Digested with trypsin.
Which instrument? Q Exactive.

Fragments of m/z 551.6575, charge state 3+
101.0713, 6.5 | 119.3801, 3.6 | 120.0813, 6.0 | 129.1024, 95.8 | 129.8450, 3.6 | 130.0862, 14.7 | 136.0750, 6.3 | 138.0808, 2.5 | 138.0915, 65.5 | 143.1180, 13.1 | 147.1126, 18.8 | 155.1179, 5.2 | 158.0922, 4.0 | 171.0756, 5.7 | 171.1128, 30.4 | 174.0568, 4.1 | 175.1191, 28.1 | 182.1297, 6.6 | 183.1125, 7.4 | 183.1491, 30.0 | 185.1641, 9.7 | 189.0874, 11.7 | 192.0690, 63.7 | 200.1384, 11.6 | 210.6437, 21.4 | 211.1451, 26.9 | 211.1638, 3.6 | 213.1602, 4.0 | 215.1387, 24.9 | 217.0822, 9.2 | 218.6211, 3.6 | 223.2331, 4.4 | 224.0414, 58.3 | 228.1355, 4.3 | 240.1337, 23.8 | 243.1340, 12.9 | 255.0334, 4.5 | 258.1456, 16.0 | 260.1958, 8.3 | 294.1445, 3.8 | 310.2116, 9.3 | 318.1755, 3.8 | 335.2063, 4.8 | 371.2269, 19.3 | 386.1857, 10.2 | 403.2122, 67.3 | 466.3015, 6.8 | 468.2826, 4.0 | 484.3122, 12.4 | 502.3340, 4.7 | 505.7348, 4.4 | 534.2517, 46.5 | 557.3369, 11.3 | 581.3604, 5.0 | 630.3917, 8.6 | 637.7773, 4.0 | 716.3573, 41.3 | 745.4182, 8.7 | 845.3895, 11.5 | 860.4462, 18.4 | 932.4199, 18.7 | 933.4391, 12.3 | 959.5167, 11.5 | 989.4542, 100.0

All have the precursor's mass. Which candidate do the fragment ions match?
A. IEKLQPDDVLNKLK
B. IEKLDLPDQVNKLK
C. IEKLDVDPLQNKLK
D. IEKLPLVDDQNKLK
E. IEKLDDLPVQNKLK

Candidate D: IEKLPLVDDQNKLK. Matched b and y ions per candidate: 6 for A, 6 for B, 7 for C, 11 for D and 7 for E.

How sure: 0.99
Identified fragments:
129.1024 → y1-H2O
215.1387 → a2
371.2269 → b3
147.1126 → y1
860.4462 → y7
130.0862 → y1-NH3
243.1340 → b2
484.3122 → b4
959.5167 → y8
745.4182 → y6
630.3917 → y5
260.1958 → y2
466.3015 → b4-H2O
101.0713 → imm(Q)
581.3604 → b5
502.3340 → y4